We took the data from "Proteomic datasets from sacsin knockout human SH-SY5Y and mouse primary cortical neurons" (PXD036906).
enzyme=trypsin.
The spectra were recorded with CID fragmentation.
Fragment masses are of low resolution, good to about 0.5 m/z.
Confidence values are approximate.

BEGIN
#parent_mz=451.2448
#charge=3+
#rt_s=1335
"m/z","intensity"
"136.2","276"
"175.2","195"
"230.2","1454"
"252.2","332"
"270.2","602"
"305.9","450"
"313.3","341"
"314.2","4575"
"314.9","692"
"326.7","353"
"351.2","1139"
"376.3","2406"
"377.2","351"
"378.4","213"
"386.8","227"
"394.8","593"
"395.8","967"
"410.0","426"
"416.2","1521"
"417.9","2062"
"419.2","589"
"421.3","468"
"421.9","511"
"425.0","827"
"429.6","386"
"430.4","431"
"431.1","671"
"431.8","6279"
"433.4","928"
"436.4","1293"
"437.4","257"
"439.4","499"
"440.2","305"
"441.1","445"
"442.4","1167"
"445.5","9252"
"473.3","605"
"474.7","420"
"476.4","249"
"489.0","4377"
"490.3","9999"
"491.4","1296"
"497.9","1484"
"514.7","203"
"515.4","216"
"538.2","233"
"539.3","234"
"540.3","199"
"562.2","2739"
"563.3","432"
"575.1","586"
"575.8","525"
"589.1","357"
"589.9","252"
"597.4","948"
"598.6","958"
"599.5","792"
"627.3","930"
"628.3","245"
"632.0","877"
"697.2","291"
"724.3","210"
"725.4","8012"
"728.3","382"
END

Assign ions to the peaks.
{"376.3": "y1 +K(+229.16)", "490.3": "y2 +N", "627.3": "y3 +H", "314.2": "y3 2+", "395.8": "y4 2+ +Y", "562.2": "b3 +(+229.16)-NSM", "725.4": "b4 +Y", "431.8": "b5 2+ +H", "489.0": "b6 2+ +N", "473.3": "y2-NH3", "445.5": "parent-H2O 3+", "136.2": "Y immonium", "377.2": "y1 iso1", "491.4": "y2 iso1", "563.3": "b3 iso1", "628.3": "y3 iso1"}

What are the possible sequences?
(+229.16)-NSMYHNK(+229.16) - 0.95

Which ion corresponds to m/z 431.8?
The identity of the m/z 431.8 peak is b5 2+: the first 5 residues (NSMYH), charge 2+.